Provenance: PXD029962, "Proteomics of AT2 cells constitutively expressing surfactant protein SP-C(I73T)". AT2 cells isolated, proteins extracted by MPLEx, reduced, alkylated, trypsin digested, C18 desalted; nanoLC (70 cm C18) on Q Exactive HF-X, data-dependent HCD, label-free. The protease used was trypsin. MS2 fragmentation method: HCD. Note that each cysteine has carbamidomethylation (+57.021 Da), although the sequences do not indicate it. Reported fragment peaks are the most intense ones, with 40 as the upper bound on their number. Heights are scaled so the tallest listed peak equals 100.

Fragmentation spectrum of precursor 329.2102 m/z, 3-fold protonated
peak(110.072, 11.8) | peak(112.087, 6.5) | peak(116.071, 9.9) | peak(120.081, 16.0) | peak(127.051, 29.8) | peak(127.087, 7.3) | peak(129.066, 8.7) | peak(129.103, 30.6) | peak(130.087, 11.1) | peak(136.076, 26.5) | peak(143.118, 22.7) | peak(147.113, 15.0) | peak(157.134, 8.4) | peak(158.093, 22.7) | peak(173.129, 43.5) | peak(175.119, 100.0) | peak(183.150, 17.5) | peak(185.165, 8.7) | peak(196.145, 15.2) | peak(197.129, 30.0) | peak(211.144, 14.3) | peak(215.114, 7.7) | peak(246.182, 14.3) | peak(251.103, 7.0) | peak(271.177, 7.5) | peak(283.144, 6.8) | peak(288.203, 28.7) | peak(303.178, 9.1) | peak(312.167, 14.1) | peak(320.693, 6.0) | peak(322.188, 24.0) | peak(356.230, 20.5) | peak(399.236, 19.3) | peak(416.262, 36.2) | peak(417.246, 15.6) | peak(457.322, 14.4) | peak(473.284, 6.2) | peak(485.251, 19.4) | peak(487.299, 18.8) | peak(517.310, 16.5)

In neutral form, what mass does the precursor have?
984.609 Da [(m/z − 1.00728) × 3].

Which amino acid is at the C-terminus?
Arginine, symbol R.

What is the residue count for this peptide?
Length: 9 residues.

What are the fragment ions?
Imm-R-NH3 = 112.087, b_3-H2O^2 = 120.081, y_1-NH3 = 158.093, y_1 = 175.119, y_2-NH3 = 271.177, y_2 = 288.203, b_4 = 356.230, y_3-NH3 = 399.236, y_3 = 416.262, y_4 = 517.310

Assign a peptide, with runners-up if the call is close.
KGAVITQIR
Confidence in the match: near certain, 99%

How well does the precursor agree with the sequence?
The calculated m/z equals 329.2099; accordingly, the error equals +0.8 ppm.

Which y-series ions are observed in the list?
y1, y2, y3 and y4.

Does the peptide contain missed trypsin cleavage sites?
Yes, 1: after K1.